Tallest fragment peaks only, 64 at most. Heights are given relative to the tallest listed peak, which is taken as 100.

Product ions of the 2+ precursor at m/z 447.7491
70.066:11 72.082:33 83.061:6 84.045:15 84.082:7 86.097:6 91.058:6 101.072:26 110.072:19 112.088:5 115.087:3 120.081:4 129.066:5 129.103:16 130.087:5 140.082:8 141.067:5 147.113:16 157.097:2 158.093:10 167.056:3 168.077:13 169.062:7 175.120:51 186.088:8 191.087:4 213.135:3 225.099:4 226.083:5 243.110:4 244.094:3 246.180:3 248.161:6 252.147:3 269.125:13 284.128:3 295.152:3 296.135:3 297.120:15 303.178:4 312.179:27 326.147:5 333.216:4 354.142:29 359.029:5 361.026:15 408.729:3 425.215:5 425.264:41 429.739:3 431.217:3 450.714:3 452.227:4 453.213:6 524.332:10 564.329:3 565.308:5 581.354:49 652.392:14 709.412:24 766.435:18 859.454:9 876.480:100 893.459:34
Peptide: QGGAGVLHR
Reliability: 99%
Modifications: none | Theoretical neutral mass: 893.4831 Da | Precursor error: +0.6 ppm | Explained intensity: 61% | Backbone bonds with an ion: 8 of 8 | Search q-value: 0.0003 | Organism: Streptomyces rimosus | Order not fixed by the main ion series: none
Assignments: 175.120 is y1, 312.179 is y2, 425.264 is y3, 524.332 is y4, 581.354 is y5, 652.392 is y6, 709.412 is y7, 766.435 is y8, 186.088 is b2, 243.110 is b3, 295.152 is y2-NH3, 564.329 is y5-NH3, 168.077 is b2-H2O, 169.062 is b2-NH3, 225.099 is b3-H2O, 226.083 is b3-NH3, 296.135 is b4-H2O, 297.120 is b4-NH3, 354.142 is b5-NH3, 452.227 is b6-H2O, 453.213 is b6-NH3, 565.308 is b7-H2O, 101.072 is a1, 158.093 is a2, 129.066 is internal GA, 129.103 is internal GV-CO, 157.097 is internal GV, 72.082 is V immonium, 84.045 is Q-NH3 immonium, 86.097 is L/I immonium, 110.072 is H immonium, 112.088 is R-NH3 immonium

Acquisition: Origin (species): Streptomyces rimosus subsp. rimosus. Enzyme: trypsin. Spectra were acquired on Q Exactive HF. Peaks come from MaxQuant's processed lists, in which most multiply charged fragments are given as 1+.